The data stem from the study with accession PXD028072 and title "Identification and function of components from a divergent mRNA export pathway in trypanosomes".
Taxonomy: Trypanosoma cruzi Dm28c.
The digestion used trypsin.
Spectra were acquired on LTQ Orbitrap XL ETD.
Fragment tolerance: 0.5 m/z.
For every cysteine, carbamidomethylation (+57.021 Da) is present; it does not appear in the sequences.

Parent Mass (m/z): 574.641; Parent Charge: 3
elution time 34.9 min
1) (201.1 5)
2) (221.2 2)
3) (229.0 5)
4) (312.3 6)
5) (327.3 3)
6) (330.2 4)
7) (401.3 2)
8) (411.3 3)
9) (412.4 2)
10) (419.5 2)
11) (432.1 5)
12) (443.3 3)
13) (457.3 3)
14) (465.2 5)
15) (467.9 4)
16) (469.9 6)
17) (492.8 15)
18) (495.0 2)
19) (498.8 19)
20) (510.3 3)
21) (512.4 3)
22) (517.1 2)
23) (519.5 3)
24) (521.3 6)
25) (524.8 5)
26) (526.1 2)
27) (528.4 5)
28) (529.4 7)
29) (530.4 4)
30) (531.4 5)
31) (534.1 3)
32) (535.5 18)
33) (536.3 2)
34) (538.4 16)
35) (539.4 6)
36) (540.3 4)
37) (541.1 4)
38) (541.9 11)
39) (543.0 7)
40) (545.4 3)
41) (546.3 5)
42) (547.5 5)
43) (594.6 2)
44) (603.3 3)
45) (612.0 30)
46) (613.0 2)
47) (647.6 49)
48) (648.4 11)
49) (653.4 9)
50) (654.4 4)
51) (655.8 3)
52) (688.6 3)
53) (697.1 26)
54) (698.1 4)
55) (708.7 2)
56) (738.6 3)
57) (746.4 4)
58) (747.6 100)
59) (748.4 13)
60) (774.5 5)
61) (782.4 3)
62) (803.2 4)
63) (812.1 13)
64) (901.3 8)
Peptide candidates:
1. VETVAFHREPLGNPR (very high, 99%)
Mods: none
Formula: C76H120N24O22
Protein's organism: Trypanosoma cruzi
Measured neutral mass: 1720.901 Da
Order not fixed by the main ion series: H7-R8, P10-L11, G12-R15
Ions assigned:
1) (201.1 5) [a2]
2) (221.2 2) [unknown]
3) (229.0 5) [b2]
4) (312.3 6) [unknown]
5) (327.3 3) [unknown]
6) (330.2 4) [b3]
7) (401.3 2) [unknown]
8) (411.3 3) [unknown]
9) (412.4 2) [unknown]
10) (419.5 2) [unknown]
11) (432.1 5) [unknown]
12) (443.3 3) [y4]
13) (457.3 3) [unknown]
14) (465.2 5) [unknown]
15) (467.9 4) [unknown]
16) (469.9 6) [unknown]
17) (492.8 15) [y13-18^3+]
18) (495.0 2) [unknown]
19) (498.8 19) [y13^3+]
20) (510.3 3) [unknown]
21) (512.4 3) [unknown]
22) (517.1 2) [unknown]
23) (519.5 3) [unknown]
24) (521.3 6) [unknown]
25) (524.8 5) [unknown]
26) (526.1 2) [unknown]
27) (528.4 5) [unknown]
28) (529.4 7) [unknown]
29) (530.4 4) [unknown]
30) (531.4 5) [unknown]
31) (534.1 3) [unknown]
32) (535.5 18) [b9^2+]
33) (536.3 2) [unknown]
34) (538.4 16) [y9^2+]
35) (539.4 6) [unknown]
36) (540.3 4) [unknown]
37) (541.1 4) [unknown]
38) (541.9 11) [y14^3+]
39) (543.0 7) [unknown]
40) (545.4 3) [unknown]
41) (546.3 5) [unknown]
42) (547.5 5) [unknown]
43) (594.6 2) [unknown]
44) (603.3 3) [unknown]
45) (612.0 30) [y10^2+]
46) (613.0 2) [unknown]
47) (647.6 49) [y11^2+]
48) (648.4 11) [unknown]
49) (653.4 9) [y6]
50) (654.4 4) [y6 isotope]
51) (655.8 3) [unknown]
52) (688.6 3) [unknown]
53) (697.1 26) [y12^2+]
54) (698.1 4) [unknown]
55) (708.7 2) [unknown]
56) (738.6 3) [unknown]
57) (746.4 4) [unknown]
58) (747.6 100) [y13^2+]
59) (748.4 13) [unknown]
60) (774.5 5) [unknown]
61) (782.4 3) [y7]
62) (803.2 4) [unknown]
63) (812.1 13) [y14^2+]
64) (901.3 8) [unknown]